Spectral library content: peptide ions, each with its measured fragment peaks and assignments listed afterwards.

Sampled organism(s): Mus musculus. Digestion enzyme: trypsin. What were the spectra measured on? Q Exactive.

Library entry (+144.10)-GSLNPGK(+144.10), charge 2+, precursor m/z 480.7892
145.108	9	tag ion
145.114	1	?
173.128	1	?
174.135	8	a1
175.119	1	?
184.108	1	NP-CO internal
202.130	12	b1
212.102	1	NP internal
223.148	1	?
228.133	2	LN internal
228.182	4	?
240.135	2	?
246.193	1	?
261.168	11	a2
263.143	2	?
271.152	2	b2-H2O
288.179	1	?
289.163	26	b2
291.215	27	y1
301.185	3	?
348.236	19	y2
356.241	4	?
358.221	3	?
366.729	6	?
372.236	3	?
374.252	23	a3
384.237	4	b3-H2O
388.267	1	?
399.284	3	?
402.247	24	b3
419.274	1	?
427.278	7	y3-H2O
444.287	3	?
445.289	100	y3
471.268	5	?
471.784	4	precursor-H2O++
472.277	7	precursor-NH3++
475.264	1	?
483.270	1	?
488.295	10	a4
498.280	2	b4-H2O
515.289	2	?
516.290	47	b4
524.297	1	?
541.320	2	y4-H2O
542.305	7	y4-NH3
559.332	18	y4
570.300	3	?
588.347	2	?
613.344	2	b5
670.363	1	b6
672.416	4	y5
683.386	1	?
688.374	2	?
759.448	6	y6
798.459	4	?
799.445	5	?
815.465	1	?
816.470	27	?
Probability: 0.99

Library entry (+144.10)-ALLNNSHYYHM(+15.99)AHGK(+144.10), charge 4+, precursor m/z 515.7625
110.071	80	imm. H
120.081	7	?
136.076	18	imm. Y
145.108	48	tag ion
158.092	5	?
163.118	48	?
175.119	35	?
183.076	4	?
198.107	7	?
200.111	4	?
201.114	4	?
216.146	6	b1
225.098	5	?
228.182	15	?
240.098	8	?
243.151	15	y3++
244.177	6	?
246.157	15	?
250.118	4	?
259.103	12	?
273.134	6	?
274.152	23	?
288.203	9	?
291.215	100	y1
292.162	6	?
301.129	9	?
301.198	9	?
304.161	7	?
328.141	9	?
329.230	11	b2
330.140	9	?
348.236	87	y2
354.141	6	?
359.202	10	?
369.123	4	?
372.152	5	?
378.246	11	?
387.234	6	?
388.267	21	?
388.719	6	?
401.178	4	?
402.214	8	?
402.247	7	?
404.299	4	?
404.719	5	?
406.242	4	?
425.723	8	?
433.753	6	?
441.174	6	?
442.315	10	b3
443.189	14	?
447.750	5	b7++
454.278	12	?
461.320	28	?
464.192	5	HYY internal
469.763	6	?
472.252	7	?
483.779	15	?
485.295	16	y3
487.304	6	?
487.773	8	?
497.322	6	?
498.308	6	?
499.304	6	?
506.784	5	?
507.288	34	?
527.295	5	?
529.281	7	b8++
546.264	4	?
550.296	5	?
551.781	5	?
556.330	5	y4
556.368	7	?
572.354	12	?
577.322	5	?
589.379	11	?
604.415	5	?
610.812	5	b9++
639.371	11	y5-CH4SO
641.320	8	?
660.422	9	?
670.401	10	b5
676.289	7	?
729.392	5	?
730.388	14	?
737.373	6	?
738.382	7	?
757.434	10	b6
758.389	7	?
789.374	19	?
822.447	7	?
856.394	4	?
868.453	11	?
869.463	12	?
884.435	8	?
885.441	34	?
886.488	28	?
887.462	12	?
888.440	32	?
939.492	4	y7-CH4SO
Probability: 0.99

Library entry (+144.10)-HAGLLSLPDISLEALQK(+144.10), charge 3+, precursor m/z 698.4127
101.071	5	imm. Q
102.055	6	imm. E
110.071	15	imm. H
120.081	19	?
133.043	6	?
136.076	35	?
145.109	24	tag ion
159.092	11	?
163.119	5	?
173.129	14	LS-CO internal
175.119	8	?
183.113	5	LS-H2O internal
183.149	11	LP-CO internal
185.092	12	PD-CO internal
199.108	4	?
201.087	4	EA internal
201.124	19	LS internal
211.144	8	LP internal
212.103	5	?
213.087	65	PD internal
215.139	7	LE-CO internal
227.103	8	?
228.182	11	?
242.150	6	LQ internal
243.134	8	LE internal
244.111	4	?
268.166	6	?
282.168	9	b1
289.134	4	?
291.215	100	y1
298.176	11	SLP internal
301.200	5	?
314.172	5	LEA internal
326.171	17	LPD internal
329.230	5	?
330.165	5	SLE internal
353.211	24	?
362.218	6	b6++
386.253	4	?
388.268	9	?
390.284	11	?
391.247	5	?
395.192	31	?
400.165	7	?
401.203	5	SLEA internal
401.264	16	y2-H2O
402.246	39	y2-NH3
404.207	6	?
404.299	7	?
409.754	4	b7-H2O++
410.227	18	b3
413.202	13	SLPD internal
419.274	31	y2
420.258	4	?
442.314	4	?
452.248	5	?
454.279	9	?
480.241	9	?
485.321	5	?
495.317	19	a4
504.331	10	?
513.247	4	?
517.292	13	?
523.312	51	b4
524.799	10	b9++
532.358	37	y3
545.324	5	?
567.329	5	?
568.364	10	?
582.340	9	?
586.370	6	y4-NH3
603.396	39	y4
608.401	5	a5
615.322	5	?
615.852	8	b11-H2O++
617.415	6	?
630.377	13	?
636.396	40	b5
660.352	7	?
705.418	74	b6-H2O
714.425	9	y5-H2O
723.428	25	b6
732.436	32	y5
761.419	7	?
778.366	10	?
779.412	6	?
788.410	14	?
803.479	4	?
804.487	5	?
808.520	5	a7
818.502	45	b7-H2O
836.512	17	b7
845.522	14	y6
901.495	9	?
932.555	23	y7
933.543	13	?
934.529	7	?
1045.641	4	y8
1048.593	15	b9
1257.721	6	y10
Probability: 0.99